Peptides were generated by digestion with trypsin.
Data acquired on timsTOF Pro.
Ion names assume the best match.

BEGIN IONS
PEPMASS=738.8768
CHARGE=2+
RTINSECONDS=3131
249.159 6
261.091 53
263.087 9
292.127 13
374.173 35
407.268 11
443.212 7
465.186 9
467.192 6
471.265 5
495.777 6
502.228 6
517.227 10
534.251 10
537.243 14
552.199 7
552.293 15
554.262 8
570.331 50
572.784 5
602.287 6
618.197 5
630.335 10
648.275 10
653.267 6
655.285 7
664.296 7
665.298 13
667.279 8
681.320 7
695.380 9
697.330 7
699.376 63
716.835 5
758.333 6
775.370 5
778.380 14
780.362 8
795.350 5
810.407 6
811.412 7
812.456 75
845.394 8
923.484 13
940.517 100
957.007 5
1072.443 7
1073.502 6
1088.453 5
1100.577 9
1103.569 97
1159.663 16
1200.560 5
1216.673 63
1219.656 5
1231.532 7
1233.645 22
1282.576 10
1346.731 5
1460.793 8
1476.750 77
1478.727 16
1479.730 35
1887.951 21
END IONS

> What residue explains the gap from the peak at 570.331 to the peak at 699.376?
The spacing comes out at 129.045. That corresponds to glutamate (E), residue mass 129.043.

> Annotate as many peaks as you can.
b2: 261.091
b3: 374.173
y3: 407.268
b4: 537.243
y8(2+): 552.293
y4: 570.331
b5-17: 648.275
b5: 665.298
y5: 699.376
b6: 778.380
y6: 812.456
y7-17: 923.484
y7: 940.517
y8: 1103.569
y9: 1216.673
p: 1476.750

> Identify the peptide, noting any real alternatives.
MEIYQLEYFIK (prob. 0.99)

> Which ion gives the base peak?
The annotation at m/z 940.517 is y7, which stands for the last 7 residues (QLEYFIK), charge 1+.